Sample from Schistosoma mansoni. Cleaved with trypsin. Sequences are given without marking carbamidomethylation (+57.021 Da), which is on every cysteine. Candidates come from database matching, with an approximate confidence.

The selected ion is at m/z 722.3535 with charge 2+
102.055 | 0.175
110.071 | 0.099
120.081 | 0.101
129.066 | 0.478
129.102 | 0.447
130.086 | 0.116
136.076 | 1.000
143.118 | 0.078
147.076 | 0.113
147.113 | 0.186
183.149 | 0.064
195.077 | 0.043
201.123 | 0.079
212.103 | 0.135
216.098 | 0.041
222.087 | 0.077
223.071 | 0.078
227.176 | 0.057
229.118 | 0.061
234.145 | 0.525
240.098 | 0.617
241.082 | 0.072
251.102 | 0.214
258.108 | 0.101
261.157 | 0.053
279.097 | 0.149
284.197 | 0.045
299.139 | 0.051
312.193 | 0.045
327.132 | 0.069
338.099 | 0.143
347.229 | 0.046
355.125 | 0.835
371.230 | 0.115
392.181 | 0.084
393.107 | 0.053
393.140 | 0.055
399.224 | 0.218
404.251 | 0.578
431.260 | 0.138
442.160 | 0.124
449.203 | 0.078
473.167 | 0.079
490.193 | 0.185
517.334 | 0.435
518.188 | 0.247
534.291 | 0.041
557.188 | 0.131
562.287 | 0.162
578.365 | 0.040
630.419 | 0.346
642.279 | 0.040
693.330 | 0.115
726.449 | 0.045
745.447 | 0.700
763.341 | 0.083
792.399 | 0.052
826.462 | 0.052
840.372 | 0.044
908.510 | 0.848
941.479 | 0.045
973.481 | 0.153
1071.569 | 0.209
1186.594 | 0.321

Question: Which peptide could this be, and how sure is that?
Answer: EQDYYDILGISK (confidence 0.99)

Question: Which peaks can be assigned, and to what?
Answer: a1 102.055 | y1-H2O 129.102 | y1-NH3 130.086 | Y immonium 136.076 | y1 147.113 | int(IS) 201.123 | int(IL) 227.176 | int(DI) 229.118 | y2 234.145 | b2-H2O 240.098 | b2-NH3 241.082 | int(DY-CO) 251.102 | b2 258.108 | int(DY) 279.097 | int(ILG) 284.197 | int(YY-CO) 299.139 | int(YY) 327.132 | y3 347.229 | b3-H2O 355.125 | int(LGIS) 371.230 | int(YDI) 392.181 | int(DILG) 399.224 | y4 404.251 | int(DYY) 442.160 | y5 517.334 | b4-H2O 518.188 | int(DYYD) 557.188 | y6 630.419 | y7 745.447 | y8 908.510 | y9 1071.569 | y10 1186.594

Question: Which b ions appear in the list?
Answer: b2.

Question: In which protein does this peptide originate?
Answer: DnaJ homolog subfamily B member 9 (G4VEK3), residues 25 to 36.

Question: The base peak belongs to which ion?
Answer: The signal at m/z 136.076 corresponds to Y immonium, namely the immonium ion of tyrosine.